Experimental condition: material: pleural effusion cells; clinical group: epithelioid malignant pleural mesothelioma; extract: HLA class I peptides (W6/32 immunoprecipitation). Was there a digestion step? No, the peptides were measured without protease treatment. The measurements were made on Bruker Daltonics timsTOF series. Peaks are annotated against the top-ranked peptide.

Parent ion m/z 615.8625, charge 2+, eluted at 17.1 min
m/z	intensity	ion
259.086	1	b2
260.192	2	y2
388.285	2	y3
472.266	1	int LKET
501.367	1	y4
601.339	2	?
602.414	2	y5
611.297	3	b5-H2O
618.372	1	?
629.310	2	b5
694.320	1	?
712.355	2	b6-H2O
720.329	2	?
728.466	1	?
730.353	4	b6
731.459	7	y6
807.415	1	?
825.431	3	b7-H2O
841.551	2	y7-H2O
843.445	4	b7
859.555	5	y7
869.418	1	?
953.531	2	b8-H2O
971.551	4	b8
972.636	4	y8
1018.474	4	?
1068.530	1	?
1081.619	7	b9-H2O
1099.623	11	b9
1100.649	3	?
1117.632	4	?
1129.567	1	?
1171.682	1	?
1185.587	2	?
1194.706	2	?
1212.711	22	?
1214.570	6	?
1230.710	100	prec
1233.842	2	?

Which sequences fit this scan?
EELKETIKKL, 99%

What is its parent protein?
Protein DEK (DEK, P35659), residues 323 to 332.